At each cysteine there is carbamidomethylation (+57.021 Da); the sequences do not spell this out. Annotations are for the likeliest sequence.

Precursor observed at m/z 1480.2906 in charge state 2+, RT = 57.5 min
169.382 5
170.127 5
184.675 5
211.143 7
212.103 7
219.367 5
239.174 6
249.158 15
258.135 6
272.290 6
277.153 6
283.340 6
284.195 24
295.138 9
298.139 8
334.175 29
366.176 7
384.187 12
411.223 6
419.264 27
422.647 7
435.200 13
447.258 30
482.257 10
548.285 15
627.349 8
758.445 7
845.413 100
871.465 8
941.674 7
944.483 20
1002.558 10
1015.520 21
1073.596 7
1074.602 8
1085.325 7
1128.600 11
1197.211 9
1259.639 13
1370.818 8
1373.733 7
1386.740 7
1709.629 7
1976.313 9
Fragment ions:
  435.200 y4
  548.285 y5 +I
  845.413 y8 +PAE
  944.483 y9 +V
  1015.520 y10 +A
  1128.600 y11 +L
  1259.639 y12 +M
  284.195 b3 +IGL
  447.258 b4 +Y
  1386.740 y27-NH3^2+
  419.264 a4
  211.143 internal-IP
  212.103 internal-PGG
  249.158 internal-LY-CO
  277.153 internal-LY
  298.139 internal-PAE
  334.175 internal-GLY
  384.187 internal-PGGTA
  411.223 internal-PAEI
  482.257 internal-PAEIA
Best candidate: IGLYIPGGTAPLFSTVLMLAVPAEIAGCK (90%)
Calculated monoisotopic mass: 2958.5963 Da; Intensity explained: 69%; Backbone bonds with an ion: 9 of 28; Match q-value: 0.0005; From protein: Histidinol dehydrogenase (hisD, A5FFW5); Residues: 121-149; Species: Flavobacterium johnsoniae; Neutral mass: 2958.567 Da; Order taken from the database: I1-L3, I5-L17, P22-E24, A26-K29

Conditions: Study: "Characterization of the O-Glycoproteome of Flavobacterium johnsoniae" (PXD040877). Derived from Flavobacterium johnsoniae UW101. Proteolytic enzyme: trypsin. Instrument used: Orbitrap Fusion Lumos.